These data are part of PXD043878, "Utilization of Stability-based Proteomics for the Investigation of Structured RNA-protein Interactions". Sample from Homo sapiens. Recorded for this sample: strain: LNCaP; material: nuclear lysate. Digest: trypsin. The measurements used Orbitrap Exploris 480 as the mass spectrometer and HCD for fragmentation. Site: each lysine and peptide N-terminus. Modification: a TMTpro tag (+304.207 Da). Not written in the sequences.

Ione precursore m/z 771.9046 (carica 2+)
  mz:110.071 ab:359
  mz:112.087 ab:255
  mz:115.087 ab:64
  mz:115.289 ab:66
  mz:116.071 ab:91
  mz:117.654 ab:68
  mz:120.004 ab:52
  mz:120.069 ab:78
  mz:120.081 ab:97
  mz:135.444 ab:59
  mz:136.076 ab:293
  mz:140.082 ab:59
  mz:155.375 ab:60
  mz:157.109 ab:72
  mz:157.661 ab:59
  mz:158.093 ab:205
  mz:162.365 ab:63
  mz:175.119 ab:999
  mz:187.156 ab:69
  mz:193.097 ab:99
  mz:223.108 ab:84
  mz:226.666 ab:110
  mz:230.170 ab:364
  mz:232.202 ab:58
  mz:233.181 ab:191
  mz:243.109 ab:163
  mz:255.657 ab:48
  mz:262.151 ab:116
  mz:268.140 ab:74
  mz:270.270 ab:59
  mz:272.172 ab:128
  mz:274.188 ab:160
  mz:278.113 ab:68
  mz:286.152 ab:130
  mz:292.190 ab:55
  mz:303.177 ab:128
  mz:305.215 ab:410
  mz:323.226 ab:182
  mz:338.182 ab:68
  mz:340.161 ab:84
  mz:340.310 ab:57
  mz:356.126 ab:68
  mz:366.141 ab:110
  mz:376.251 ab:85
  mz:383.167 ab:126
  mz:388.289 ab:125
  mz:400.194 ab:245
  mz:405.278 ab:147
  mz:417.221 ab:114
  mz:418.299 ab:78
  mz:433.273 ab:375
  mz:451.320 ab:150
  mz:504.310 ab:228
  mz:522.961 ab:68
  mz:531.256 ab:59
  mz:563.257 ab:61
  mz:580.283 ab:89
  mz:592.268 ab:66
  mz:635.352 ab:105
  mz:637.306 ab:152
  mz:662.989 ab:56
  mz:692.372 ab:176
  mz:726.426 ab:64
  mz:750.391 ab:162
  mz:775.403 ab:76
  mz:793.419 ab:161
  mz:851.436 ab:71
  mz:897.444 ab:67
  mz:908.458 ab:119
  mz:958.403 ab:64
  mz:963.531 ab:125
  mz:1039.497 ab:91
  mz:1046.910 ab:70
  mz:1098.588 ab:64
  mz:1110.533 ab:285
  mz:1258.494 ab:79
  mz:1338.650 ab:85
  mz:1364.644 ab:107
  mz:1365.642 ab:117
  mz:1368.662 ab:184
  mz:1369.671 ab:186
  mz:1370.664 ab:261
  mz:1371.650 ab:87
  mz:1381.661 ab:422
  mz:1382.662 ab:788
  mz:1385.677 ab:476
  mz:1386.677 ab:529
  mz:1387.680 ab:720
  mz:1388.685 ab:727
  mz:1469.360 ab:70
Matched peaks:
* 175.12 = y1
* 303.18 = y2
* 417.22 = y3
* 580.28 = y4
* 637.31 = y5
* 750.39 = y6
* 851.44 = y7
* 908.46 = y8
* 1039.50 = y9
* 1110.53 = y10
* 433.27 = b1
* 504.31 = b2
* 635.35 = b3
* 692.37 = b4
* 793.42 = b5
* 963.53 = b7
* 157.11 = y1-H2O
* 158.09 = y1-NH3
* 286.15 = y2-NH3
* 400.19 = y3-NH3
* 563.26 = y4-NH3
* 775.40 = b5-H2O
* 405.28 = a1
* 112.09 = R-NH3 immonium
* 136.08 = Y immonium
* 305.22 = intact tag
Call: QAMGTIGYNQR (prob. 0.99)
Mods: only the fixed ones
Theoretical neutral mass: 1541.7945 Da
Precursor mass error: +0.1 ppm
Share of listed intensity explained: 36%
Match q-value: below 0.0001
Protein's organism: Homo sapiens
Neutral mass: 1541.795 Da
Residues whose order the peaks leave open: none